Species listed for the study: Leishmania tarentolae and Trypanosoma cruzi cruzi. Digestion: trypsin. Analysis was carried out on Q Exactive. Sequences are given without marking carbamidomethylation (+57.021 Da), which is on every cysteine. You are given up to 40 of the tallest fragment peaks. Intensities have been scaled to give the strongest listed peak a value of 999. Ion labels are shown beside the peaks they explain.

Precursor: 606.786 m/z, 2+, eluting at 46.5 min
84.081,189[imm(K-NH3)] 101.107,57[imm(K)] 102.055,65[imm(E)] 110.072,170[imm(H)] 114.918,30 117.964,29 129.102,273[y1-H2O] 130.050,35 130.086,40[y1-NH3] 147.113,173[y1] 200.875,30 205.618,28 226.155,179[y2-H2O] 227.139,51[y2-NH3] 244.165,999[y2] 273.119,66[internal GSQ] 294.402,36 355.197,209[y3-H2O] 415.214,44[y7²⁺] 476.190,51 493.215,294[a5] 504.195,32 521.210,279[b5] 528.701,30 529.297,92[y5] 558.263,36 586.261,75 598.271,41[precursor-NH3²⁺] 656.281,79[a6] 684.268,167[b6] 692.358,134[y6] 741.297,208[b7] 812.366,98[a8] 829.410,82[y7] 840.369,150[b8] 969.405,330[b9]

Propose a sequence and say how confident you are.
* [Gln->pyro-Glu]-QGSQHYGVEPK (99%)

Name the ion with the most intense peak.
You are looking at y2 at m/z 244.165, which corresponds to the last 2 residues (PK), charge 1+.

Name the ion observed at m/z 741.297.
What appears at m/z 741.297 is b7, namely the first 7 residues (QGSQHYG), charge 1+.

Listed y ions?
y1, y2, y5, y6 and y7.